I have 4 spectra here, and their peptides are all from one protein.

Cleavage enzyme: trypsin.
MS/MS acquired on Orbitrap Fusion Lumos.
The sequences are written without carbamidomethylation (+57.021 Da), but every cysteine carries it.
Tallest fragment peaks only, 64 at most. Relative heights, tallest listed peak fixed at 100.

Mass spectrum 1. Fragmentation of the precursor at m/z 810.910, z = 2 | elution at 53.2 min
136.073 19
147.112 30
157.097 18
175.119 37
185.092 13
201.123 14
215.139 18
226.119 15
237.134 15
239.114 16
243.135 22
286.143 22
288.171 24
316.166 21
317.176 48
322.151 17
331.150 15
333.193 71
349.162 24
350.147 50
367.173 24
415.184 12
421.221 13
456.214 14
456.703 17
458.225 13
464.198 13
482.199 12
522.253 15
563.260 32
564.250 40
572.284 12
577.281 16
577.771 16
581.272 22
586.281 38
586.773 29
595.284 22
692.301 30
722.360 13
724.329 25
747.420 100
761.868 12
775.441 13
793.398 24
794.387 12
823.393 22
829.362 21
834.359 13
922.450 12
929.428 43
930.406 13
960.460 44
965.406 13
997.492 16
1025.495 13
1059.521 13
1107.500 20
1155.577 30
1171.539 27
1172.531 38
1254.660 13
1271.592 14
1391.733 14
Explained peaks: 147.112 = y(1); 215.139 = internal-TL; 237.134 = internal-HV; 239.114 = internal-TH; 243.135 = internal-LE; 316.166 = y(2)-NH3; 333.193 = y(2); 349.162 = b(3)-H2O; 350.147 = b(3)-NH3; 367.173 = b(3); 415.184 = b(7)-NH3^2+; 482.199 = internal-DQHT; 522.253 = b(9)-NH3^2+; 563.260 = b(5)-H2O; 564.250 = b(5)-NH3; 581.272 = b(5); 586.281 = b(10)-H2O^2+; 586.773 = b(10)-NH3^2+; 595.284 = b(10)^2+; 692.301 = b(6)-NH3; 775.441 = y(6); 829.362 = b(7)-NH3; 929.428 = b(8)-H2O; 930.406 = b(8)-NH3; 1155.577 = y(9); 1171.539 = b(10)-H2O; 1172.531 = b(10)-NH3; 1254.660 = y(10); 1271.592 = b(11)-NH3; 1391.733 = y(11)
Interpretation: QTHVDQHTLEVWK
Reliability: near certain, 99%

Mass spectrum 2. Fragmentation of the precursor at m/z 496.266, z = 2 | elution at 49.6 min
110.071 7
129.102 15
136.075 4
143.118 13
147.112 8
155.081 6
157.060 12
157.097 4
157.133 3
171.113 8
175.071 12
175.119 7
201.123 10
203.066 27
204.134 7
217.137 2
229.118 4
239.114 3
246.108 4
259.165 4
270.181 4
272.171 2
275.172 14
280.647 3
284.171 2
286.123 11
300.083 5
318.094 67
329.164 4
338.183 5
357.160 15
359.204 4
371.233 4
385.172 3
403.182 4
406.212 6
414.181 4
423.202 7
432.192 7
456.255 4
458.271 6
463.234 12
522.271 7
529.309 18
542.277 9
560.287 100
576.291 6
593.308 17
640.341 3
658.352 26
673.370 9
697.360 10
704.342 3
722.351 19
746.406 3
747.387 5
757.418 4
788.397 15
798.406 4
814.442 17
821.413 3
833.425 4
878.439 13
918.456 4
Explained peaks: 143.118 = a(2); 171.113 = b(2); 175.119 = y(1); 270.181 = b(3); 359.204 = y(3)-CH4SO; 423.202 = y(3); 458.271 = y(4)-CH4SO; 522.271 = y(4); 529.309 = y(5)-CH4SO; 593.308 = y(5); 658.352 = y(6)-CH4SO; 704.342 = y(6)-H2O; 722.351 = y(6); 757.418 = y(7)-CH4SO; 814.442 = y(8)-CH4SO; 821.413 = y(7); 878.439 = y(8)
Interpretation: LGVEAVTM[Oxidation]R
Reliability: near certain, 99%
Likely co-fragmented peptide: SDDLPGMAGK, charge 2, m/z 495.73; its peaks: 147.112 = y(1); 203.066 = b(2); 204.134 = y(2); 275.172 = y(3); 318.094 = b(3); 406.212 = y(4); 463.234 = y(5); 560.287 = y(6); 673.370 = y(7); 788.397 = y(8)

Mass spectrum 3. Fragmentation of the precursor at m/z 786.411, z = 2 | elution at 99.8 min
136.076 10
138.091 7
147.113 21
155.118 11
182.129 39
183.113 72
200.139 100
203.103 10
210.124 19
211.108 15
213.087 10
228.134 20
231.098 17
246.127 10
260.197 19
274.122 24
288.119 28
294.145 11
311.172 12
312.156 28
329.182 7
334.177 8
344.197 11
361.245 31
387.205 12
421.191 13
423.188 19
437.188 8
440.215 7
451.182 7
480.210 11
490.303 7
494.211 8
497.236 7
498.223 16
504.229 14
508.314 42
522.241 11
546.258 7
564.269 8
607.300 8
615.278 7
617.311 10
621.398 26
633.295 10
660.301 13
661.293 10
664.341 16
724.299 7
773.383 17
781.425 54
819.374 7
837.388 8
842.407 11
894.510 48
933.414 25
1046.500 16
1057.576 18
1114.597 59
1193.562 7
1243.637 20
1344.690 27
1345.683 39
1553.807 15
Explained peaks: 136.076 = immonium Y; 147.113 = y(1); 200.139 = a(2); 203.103 = internal-TE-CO; 210.124 = b(2)-H2O; 211.108 = b(2)-NH3; 213.087 = internal-TE-H2O; 228.134 = b(2); 231.098 = internal-TE; 246.127 = internal-LC-CO; 260.197 = y(2); 274.122 = internal-LC; 288.119 = internal-TEG; 311.172 = b(3)-H2O; 312.156 = b(3)-NH3; 329.182 = b(3); 334.177 = internal-GYL; 361.245 = y(3); 387.205 = internal-LCL; 421.191 = internal-CLF; 437.188 = internal-YLC; 440.215 = b(4)-H2O; 451.182 = internal-TEGY; 490.303 = y(4)-H2O; 497.236 = b(5)-H2O; 498.223 = b(5)-NH3; 508.314 = y(4); 522.241 = internal-CLFT; 621.398 = y(5); 660.301 = b(6)-H2O; 664.341 = y(11)-NH3^2+; 773.383 = b(7)-H2O; 781.425 = y(6); 894.510 = y(7); 933.414 = b(8)-H2O; 1046.500 = b(9)-H2O; 1057.576 = y(8); 1114.597 = y(9); 1193.562 = b(10)-H2O; 1243.637 = y(10); 1344.690 = y(11); 1345.683 = y(11) isotope
Interpretation: QVTEGYLCLFTLK
Reliability: near certain, 99%

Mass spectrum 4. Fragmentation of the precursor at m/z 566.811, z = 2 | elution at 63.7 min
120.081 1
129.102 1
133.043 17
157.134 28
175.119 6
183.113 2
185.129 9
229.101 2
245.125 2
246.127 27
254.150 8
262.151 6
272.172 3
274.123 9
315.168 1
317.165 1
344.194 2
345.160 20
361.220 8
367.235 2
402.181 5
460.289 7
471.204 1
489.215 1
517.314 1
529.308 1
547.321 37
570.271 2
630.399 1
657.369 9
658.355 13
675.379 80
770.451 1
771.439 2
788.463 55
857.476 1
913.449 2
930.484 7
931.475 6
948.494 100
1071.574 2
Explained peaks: 133.043 = immonium C(cam); 157.134 = a(2); 175.119 = y(1); 185.129 = b(2); 245.125 = y(2)-NH3; 246.127 = internal-IC-CO; 262.151 = y(2); 274.123 = internal-IC; 315.168 = internal-QSV; 317.165 = a(3); 344.194 = y(3)-NH3; 345.160 = b(3); 361.220 = y(3); 402.181 = internal-CIQ; 460.289 = y(4); 489.215 = internal-CIQS; 529.308 = y(5)-H2O; 547.321 = y(5); 657.369 = y(6)-H2O; 658.355 = y(6)-NH3; 675.379 = y(6); 770.451 = y(7)-H2O; 771.439 = y(7)-NH3; 788.463 = y(7); 930.484 = y(8)-H2O; 931.475 = y(8)-NH3; 948.494 = y(8)
Interpretation: AICIQSVVSR
Reliability: near certain, 99%

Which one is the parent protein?
Uncharacterized protein (g.24733, A0A1B6GIP3, Cuerna arida).

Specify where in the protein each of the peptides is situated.
LGVEAVTMR (282-290), QVTEGYLCLFTLK (372-384), AICIQSVVSR (632-641), QTHVDQHTLEVWK (686-698).

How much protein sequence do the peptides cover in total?
The peptides cover 45 of the 723 residues, i.e. 6%.